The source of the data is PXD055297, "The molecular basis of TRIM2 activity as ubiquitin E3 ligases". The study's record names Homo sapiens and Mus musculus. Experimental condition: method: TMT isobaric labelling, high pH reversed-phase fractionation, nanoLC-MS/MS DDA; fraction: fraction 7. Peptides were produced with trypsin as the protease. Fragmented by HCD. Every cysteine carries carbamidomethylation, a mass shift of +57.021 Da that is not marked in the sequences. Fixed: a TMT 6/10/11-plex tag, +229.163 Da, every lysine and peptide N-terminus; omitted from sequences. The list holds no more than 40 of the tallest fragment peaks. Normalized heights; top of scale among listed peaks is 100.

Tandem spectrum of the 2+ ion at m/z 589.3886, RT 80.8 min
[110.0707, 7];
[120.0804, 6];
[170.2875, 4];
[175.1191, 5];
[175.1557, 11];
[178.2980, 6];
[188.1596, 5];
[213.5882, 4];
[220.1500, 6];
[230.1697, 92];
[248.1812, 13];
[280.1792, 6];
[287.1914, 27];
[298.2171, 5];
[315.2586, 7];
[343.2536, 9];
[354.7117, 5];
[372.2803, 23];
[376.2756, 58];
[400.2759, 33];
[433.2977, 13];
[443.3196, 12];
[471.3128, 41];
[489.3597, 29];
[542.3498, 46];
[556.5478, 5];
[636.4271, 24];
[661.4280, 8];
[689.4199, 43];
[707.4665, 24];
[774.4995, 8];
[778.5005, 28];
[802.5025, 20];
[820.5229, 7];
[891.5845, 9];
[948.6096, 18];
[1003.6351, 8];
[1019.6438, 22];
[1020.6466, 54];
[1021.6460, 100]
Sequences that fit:
1. GLAAFLK 0.99
Molecular formula: C51[13C]8H98N10[15N]2O12
Calculated monoisotopic mass: 1176.7636 Da
Intensity explained: 62%
Measured neutral mass: 1176.763 Da
Order taken from the database: none
Interpreted peaks: imm F (120.0804), cleaved tag (230.1697), b1 (287.1914), a2 (372.2803), y1 (376.2756), b2 (400.2759), a3 (443.3196), b3 (471.3128), y2 (489.3597), b4 (542.3498), y3 (636.4271), a5 (661.4280), b5 (689.4199), y4 (707.4665), y5 (778.5005), b6 (802.5025), y6 (891.5845)